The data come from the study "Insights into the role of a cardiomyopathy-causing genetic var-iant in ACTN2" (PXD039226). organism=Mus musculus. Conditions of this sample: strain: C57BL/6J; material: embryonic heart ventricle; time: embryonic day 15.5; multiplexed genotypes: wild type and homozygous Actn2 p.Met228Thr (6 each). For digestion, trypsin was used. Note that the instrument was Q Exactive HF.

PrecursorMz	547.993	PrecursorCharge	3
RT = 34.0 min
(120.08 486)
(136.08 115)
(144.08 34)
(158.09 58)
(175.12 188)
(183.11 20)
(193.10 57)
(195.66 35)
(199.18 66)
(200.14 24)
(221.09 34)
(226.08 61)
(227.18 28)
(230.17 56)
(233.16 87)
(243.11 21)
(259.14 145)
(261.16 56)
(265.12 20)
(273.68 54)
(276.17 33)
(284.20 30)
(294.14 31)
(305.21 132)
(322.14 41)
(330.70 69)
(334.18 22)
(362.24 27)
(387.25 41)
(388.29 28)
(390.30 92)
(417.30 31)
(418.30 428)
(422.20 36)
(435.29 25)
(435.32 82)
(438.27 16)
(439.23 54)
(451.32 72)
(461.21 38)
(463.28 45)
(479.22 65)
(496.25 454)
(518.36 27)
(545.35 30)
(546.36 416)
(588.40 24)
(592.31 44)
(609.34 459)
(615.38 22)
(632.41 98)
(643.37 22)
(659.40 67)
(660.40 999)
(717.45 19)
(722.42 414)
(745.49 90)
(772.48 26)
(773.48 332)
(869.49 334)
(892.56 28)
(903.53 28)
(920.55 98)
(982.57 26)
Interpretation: (+304.21)-LQNLFLIGYTR (firm)
PTMs: a TMTpro tag on the N-terminus | Molecular formula: C71[13C]7H125N17[15N]2O19 | Explained intensity: 86% | From protein: Alpha-fetoprotein (Afp, P02772) | Protein positions: 423-433 | Observed mass: 1640.957 Da
Fragment matches:
- 120.08: immonium F
- 136.08: immonium Y
- 158.09: y1-NH3
- 175.12: y1
- 193.10: internal GY-CO
- 199.18: internal LI-CO
- 221.09: internal GY
- 227.18: internal LI
- 233.16: internal LF-CO
- 243.11: internal QN
- 259.14: y2-NH3
- 261.16: internal LF
- 265.12: internal YT
- 276.17: y2
- 284.20: internal LIG
- 305.21: tag ion
- 322.14: internal GYT
- 334.18: internal IGY
- 390.30: a1
- 418.30: b1
- 422.20: y3-NH3
- 439.23: y3
- 479.22: y4-NH3
- 496.25: y4
- 518.36: a2
- 546.36: b2
- 592.31: y5-NH3
- 609.34: y5
- 632.41: a3
- 643.37: b3-NH3
- 660.40: b3
- 722.42: y6
- 745.49: a4
- 773.48: b4
- 869.49: y7
- 892.56: a5
- 903.53: b5-NH3
- 920.55: b5
- 982.57: y8